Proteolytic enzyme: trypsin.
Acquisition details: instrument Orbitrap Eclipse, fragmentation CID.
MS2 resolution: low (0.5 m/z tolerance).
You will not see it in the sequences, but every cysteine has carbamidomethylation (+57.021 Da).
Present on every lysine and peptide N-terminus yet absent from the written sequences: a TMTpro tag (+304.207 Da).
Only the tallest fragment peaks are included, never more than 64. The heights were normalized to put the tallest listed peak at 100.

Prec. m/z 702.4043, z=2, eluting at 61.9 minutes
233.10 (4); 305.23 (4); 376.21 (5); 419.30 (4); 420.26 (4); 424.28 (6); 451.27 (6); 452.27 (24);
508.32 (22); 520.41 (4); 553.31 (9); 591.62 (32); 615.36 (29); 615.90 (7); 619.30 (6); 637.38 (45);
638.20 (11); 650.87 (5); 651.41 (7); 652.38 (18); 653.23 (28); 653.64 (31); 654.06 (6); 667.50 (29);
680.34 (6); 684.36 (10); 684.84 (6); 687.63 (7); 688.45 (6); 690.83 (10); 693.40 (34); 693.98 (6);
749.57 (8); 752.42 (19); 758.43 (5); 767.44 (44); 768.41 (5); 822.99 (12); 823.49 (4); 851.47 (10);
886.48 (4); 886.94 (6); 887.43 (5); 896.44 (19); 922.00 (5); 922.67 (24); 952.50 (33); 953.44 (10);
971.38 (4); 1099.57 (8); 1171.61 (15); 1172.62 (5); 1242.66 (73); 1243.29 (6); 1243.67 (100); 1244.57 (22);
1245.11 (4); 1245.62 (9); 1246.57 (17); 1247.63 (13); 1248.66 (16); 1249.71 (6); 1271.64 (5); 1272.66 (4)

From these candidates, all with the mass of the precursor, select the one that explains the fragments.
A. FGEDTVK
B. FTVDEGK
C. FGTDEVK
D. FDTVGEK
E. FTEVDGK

Final answer: B, FTVDEGK. b and y ions that find a matching peak: 6 for A, 11 for B, 4 for C, 7 for D and 8 for E.

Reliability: 99%
Assigned peaks: 451.27 y1 | 508.32 y2 | 637.38 y3 | 752.42 y4 | 851.47 y5 | 952.50 y6 | 452.27 b1 | 553.31 b2 | 652.38 b3 | 767.44 b4 | 896.44 b5 | 619.30 y3-H2O | 424.28 a1 | 693.40 parent-H2O++ | 638.20 y3 isotope | 768.41 b4 isotope